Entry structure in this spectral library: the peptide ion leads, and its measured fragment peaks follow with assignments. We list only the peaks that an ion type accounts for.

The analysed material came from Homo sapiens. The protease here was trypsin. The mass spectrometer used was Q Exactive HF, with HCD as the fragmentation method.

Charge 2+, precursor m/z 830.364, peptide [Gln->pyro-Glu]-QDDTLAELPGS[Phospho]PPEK
129.103:23 y1-H2O
147.113:26 y1
199.072:13 a2
314.171:11 internal LAE
425.131:59 b4-H2O
443.141:100 b4
452.251:10 y4-H2O
468.246:34 y9-H3PO4++
470.262:67 y4
528.231:13 a5
538.216:55 b5-H2O
539.283:15 y5-H3PO4
556.226:61 b5
627.263:63 b6
693.358:49 y7-H3PO4
756.305:19 b7
781.368:55 prec-H3PO4++
791.335:97 y7
806.441:22 y8-H3PO4
904.419:29 y8
1006.520:8 y10-H3PO4
Confidence: near certain

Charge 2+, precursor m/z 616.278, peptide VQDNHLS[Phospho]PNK
110.072:6 immonium H
129.103:18 y1-H2O
130.087:5 y1-NH3
147.113:10 y1
200.140:3 a2
211.108:7 b2-NH3
212.103:5 internal PN
228.134:17 b2
244.130:2 y2-NH3
261.156:3 y2
340.198:2 y3-H2O
341.182:2 y3-NH3
343.161:3 b3
358.209:17 y3
396.212:2 y7-H3PO4++
453.726:2 y8-H3PO4++
517.755:9 y9-H3PO4++
525.207:4 y4
540.315:6 y5-H3PO4
557.737:3 y9-H2O++
558.231:6 y9-NH3++
566.269:4 a5
566.743:3 y9++
567.289:100 prec-H3PO4++
594.263:5 b5
607.272:4 prec-H2O++
607.764:6 prec-NH3++
677.374:3 y6-H3PO4
707.348:5 b6
775.351:4 y6
776.369:18 b7-H3PO4
791.417:2 y7-H3PO4
906.445:14 y8-H3PO4
987.390:3 y8-NH3
987.464:4 b9-H3PO4
1004.421:16 y8
1034.503:2 y9-H3PO4
1085.443:2 b9
1115.458:2 y9-NH3
Confidence: near certain

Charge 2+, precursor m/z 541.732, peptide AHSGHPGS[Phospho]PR
110.072:11 immonium H
175.119:10 y1
181.109:15 a2
209.104:67 b2
272.172:71 y2
278.125:4 b3-H2O
296.135:12 b3
353.158:3 b4
437.683:4 y8++
457.223:12 y9-H3PO4++
462.220:9 a5
490.215:23 b5
492.741:100 prec-H3PO4++
495.267:26 y5-H3PO4
506.212:8 y9++
593.244:12 y5
689.347:11 y7-H3PO4
713.313:34 b8-H3PO4
776.380:33 y8-H3PO4
874.354:16 y8
Confidence: near certain

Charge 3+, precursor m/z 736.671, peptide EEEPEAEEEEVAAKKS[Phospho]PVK
129.103:16 y1-H2O
130.087:4 y1-NH3
147.113:7 y1
199.108:11 internal EP-CO
201.087:4 internal EA
209.092:10 internal EP-H2O
227.103:28 internal EP
231.098:24 a2
241.082:56 b2-H2O
259.093:33 b2
298.140:10 internal PEA
343.234:9 y3
370.125:13 b3-H2O
388.136:12 b3
412.256:6 y4-H3PO4
427.183:6 internal EPEA
467.177:3 b4-H2O
504.286:4 y9++
510.233:4 y4
540.351:3 y5-H3PO4
556.225:3 internal PEAEE
596.221:4 b5-H2O
607.628:56 y16+++
607.962:100 y16+++ isotope
638.328:3 y5
648.862:3 y12-H3PO4++
685.269:3 b6
688.845:5 y12-H2O++
697.850:11 y12++
713.384:11 y13-H3PO4++
748.902:10 y14-H3PO4++
749.404:17 y6-NH3
753.367:4 y13-H2O++
753.868:6 y13-H2O++ isotope
762.372:11 y13++
762.874:17 y13++ isotope
766.423:4 y6
797.891:25 y14++
798.392:29 y14++ isotope
813.424:9 y15-H3PO4++
814.311:4 b7
837.458:3 y7
853.406:4 y15-H2O++
861.950:38 y16-H3PO4++
862.412:5 y15++
862.452:59 y16-H3PO4++ isotope
901.932:4 y16-H2O++
902.436:8 y16-H2O++ isotope
908.499:7 y8
910.939:67 y16++
911.440:95 y16++ isotope
926.470:6 y17-H3PO4++
926.973:8 y17-H3PO4++ isotope
966.456:6 y17-H2O++
966.956:13 y17-H2O++ isotope
975.460:7 y17++
975.962:10 y17++ isotope
Confidence: near certain